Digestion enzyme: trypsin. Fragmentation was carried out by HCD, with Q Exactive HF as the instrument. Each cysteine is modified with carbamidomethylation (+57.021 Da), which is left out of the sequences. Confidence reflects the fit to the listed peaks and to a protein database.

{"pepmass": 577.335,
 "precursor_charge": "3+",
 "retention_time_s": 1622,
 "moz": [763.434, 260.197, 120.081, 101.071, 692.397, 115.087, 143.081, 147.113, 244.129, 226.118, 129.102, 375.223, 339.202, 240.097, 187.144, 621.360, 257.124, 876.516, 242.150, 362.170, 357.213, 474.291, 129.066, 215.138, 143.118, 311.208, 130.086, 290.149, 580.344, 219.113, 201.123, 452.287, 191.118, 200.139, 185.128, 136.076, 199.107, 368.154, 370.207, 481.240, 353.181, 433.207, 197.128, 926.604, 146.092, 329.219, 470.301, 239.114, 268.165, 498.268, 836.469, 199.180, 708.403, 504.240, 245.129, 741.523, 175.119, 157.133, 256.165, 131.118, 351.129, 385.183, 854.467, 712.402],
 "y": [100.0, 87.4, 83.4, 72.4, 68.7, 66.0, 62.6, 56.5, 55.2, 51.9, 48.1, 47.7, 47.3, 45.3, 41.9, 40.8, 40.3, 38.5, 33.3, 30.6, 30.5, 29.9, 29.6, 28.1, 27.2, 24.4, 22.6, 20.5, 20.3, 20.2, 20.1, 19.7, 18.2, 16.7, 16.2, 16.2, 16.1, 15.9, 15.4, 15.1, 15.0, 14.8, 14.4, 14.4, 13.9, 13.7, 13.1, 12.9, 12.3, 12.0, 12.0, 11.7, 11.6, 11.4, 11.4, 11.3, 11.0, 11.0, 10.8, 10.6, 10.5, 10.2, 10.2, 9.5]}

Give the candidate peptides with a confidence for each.
AATILQQQLAAFVDLK - fairly confident

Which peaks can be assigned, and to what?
[(101.071, "imm. Q"), (115.087, "a2"), (120.081, "imm. F"), (129.102, "y1-H2O"), (130.086, "y1-NH3"), (143.081, "b2"), (147.113, "y1"), (157.133, "int(LA-CO)"), (185.128, "int(LA)"), (187.144, "int(TI-CO)"), (191.118, "int(AF-CO)"), (197.128, "int(TI-H2O)"), (215.138, "int(TI)"), (219.113, "int(AF)"), (226.118, "b3-H2O"), (242.150, "int(LQ)"), (244.129, "b3"), (256.165, "int(LAA)"), (257.124, "int(QQ)"), (260.197, "y2"), (290.149, "int(AAF)"), (329.219, "a4"), (339.202, "b4-H2O"), (357.213, "b4"), (362.170, "int(FVD)"), (370.207, "int(LQQ)"), (375.223, "y3"), (385.183, "int(QQQ)"), (433.207, "int(AFVD)"), (452.287, "b5-H2O"), (470.301, "b5"), (474.291, "y4"), (498.268, "int(LQQQ)"), (580.344, "b6-H2O"), (621.360, "y5"), (692.397, "y6"), (708.403, "b7-H2O"), (763.434, "y7"), (836.469, "b8-H2O"), (854.467, "b8"), (876.516, "y8")]

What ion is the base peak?
For m/z 763.434, the assignment is y7: the last 7 residues (AAFVDLK), charge 1+.

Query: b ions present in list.
b2, b3, b4, b5 and b8.